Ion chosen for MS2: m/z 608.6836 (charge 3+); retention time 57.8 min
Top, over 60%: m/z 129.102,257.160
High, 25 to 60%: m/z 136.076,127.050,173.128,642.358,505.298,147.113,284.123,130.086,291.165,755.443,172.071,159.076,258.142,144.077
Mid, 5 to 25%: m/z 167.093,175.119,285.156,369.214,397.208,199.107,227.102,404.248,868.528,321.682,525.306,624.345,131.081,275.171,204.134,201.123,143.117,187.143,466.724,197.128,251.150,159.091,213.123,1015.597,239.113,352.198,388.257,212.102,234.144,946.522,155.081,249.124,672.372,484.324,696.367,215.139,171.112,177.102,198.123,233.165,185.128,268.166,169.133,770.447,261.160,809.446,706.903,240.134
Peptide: [Carbamidomethyl]-NLKPEGIFLLHTIGSK - high
Modified residues: carbamidomethylation on the N-terminus
Chemical formula: C84H138N22O23
Theoretical neutral mass: 1823.0305 Da
Intensity explained: 54%
Bonds covered: 12 of 15
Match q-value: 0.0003
Organism: Escherichia coli
Precursor neutral mass: 1823.029 Da
Residues whose order the peaks leave open: K3-G6
Peak identities:
  129.10 y1-H2O
  130.09 y1-NH3
  144.08 a1
  147.11 y1
  172.07 b1
  198.12 b3-H2O²⁺
  234.14 y2
  240.13 int. IGS-H2O
  257.16 a2
  258.14 int. IGS
  284.12 int. PEG
  285.16 b2
  291.17 y3
  321.68 y6²⁺
  352.20 int. LHT
  369.21 y7-H2O²⁺
  397.21 int. PEGI
  404.25 y4
  505.30 y5
  624.35 y6-H2O
  642.36 y6
  696.37 b6
  755.44 y7
  770.45 y14²⁺
  809.45 b7
  868.53 y8
  1015.60 y9

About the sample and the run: The biological source of the sample is Escherichia coli. The proteins were cleaved with trypsin. Spectra from Q Exactive, fragmentation method HCD.